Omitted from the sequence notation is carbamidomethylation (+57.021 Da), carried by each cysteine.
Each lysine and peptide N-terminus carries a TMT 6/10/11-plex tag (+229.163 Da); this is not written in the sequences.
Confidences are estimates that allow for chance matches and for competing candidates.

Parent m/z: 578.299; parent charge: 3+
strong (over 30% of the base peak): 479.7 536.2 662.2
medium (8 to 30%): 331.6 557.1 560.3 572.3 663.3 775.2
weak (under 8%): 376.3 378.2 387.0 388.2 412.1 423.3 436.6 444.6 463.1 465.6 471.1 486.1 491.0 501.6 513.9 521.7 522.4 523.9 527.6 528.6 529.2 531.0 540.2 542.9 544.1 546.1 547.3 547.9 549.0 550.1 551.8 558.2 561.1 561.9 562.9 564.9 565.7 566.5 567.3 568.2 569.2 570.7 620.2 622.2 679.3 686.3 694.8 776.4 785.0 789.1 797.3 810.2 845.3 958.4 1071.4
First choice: TDNGNNLLPFQDR (confident, 99%)
Modified residues: only the fixed ones; Theoretical neutral mass: 1731.8743 Da; Cleavages seen: 4 of 12; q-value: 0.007; Protein's organism: Mus musculus; Precursor neutral mass: 1731.875 Da
Peak identities: y5^2 at 331.6, y6^2 at 388.2, b6^2 at 423.3, b7^2 at 479.7, b8^2 at 536.2, b3 at 560.3, prec-H2O^3 at 572.3, y5 at 662.2, y5 13C at 663.3, y6 at 775.2, y6 13C at 776.4, b6 at 845.3, b7 at 958.4, b8 at 1071.4

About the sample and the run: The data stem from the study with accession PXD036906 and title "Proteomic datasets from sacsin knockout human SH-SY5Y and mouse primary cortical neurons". This one is from Mus musculus. Digestion: trypsin. Precursors were fragmented using CID. Fragment m/z values are accurate only to about 0.5.